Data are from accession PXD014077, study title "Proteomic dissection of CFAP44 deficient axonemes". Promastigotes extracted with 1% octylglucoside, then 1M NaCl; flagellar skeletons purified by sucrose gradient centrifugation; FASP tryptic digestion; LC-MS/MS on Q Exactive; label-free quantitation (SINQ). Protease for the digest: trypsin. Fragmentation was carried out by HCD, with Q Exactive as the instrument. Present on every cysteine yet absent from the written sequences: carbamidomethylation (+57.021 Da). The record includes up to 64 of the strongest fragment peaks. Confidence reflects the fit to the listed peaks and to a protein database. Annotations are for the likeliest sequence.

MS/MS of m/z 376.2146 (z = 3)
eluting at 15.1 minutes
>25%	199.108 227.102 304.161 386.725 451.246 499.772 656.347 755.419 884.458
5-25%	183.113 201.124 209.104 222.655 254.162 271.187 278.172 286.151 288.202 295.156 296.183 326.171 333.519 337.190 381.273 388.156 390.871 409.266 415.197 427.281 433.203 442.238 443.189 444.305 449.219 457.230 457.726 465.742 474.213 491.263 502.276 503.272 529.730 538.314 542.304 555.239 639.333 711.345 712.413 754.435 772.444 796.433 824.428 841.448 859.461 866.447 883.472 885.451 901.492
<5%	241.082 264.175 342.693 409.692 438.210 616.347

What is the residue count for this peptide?
9 amino acid residues.

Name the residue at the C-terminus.
Arginine [R].

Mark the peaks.
PE-CO internal = 199.108, y3 2+ = 222.655, PE internal = 227.102, y2 = 288.202, PEV internal = 326.171, y8 3+ = 333.519, y5 2+ = 337.190, y6 2+ = 386.725, y3-NH3 = 427.281, y7-H2O 2+ = 442.238, y3 = 444.305, y7 2+ = 451.246, y8-NH3 2+ = 491.263, y8 2+ = 499.772, y4-NH3 = 542.304, PEVND internal = 555.239, y5-NH3 = 656.347, PEVNDR internal = 711.345, y6-H2O = 754.435, y6-NH3 = 755.419, y6 = 772.444, y7-H2O = 883.472, y7-NH3 = 884.458, y7 = 901.492

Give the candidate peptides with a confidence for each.
KPEVNDRIR [very high]